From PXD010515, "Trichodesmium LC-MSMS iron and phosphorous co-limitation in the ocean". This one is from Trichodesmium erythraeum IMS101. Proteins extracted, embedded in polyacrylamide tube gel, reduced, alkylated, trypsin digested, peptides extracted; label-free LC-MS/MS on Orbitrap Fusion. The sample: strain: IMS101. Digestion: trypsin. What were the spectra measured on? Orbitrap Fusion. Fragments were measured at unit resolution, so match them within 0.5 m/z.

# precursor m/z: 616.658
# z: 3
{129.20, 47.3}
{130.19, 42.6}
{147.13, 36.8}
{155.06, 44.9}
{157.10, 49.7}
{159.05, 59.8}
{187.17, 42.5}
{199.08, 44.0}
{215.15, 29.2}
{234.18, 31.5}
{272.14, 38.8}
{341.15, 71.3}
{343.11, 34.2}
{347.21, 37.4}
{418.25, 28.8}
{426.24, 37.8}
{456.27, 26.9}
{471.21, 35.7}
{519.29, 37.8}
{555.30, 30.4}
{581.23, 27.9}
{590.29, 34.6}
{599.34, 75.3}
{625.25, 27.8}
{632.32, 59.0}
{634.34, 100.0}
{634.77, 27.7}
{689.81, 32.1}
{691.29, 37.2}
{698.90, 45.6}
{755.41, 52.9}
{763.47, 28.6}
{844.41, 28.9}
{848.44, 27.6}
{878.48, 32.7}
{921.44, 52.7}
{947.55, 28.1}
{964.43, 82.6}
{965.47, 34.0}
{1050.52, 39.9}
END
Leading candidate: GVDAILDTVGSETATTGLK (very high, 99%)
Modifications: none
Chemical formula: C78H134N20O31
Calculated monoisotopic mass: 1846.9524 Da
Bond coverage: 12 of 18
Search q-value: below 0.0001
Source protein: Alcohol dehydrogenase, zinc-binding (Tery_0562, Q118R4)
Protein's organism: Trichodesmium erythraeum
Fragment annotation: [(147.13, "y1"), (157.10, "b2"), (159.05, "y3²⁺"), (272.14, "b3"), (343.11, "b4"), (418.25, "y4"), (456.27, "b5"), (471.21, "b10²⁺"), (519.29, "y5"), (590.29, "y6"), (691.29, "y7"), (964.43, "y10"), (965.47, "y10 isotope")]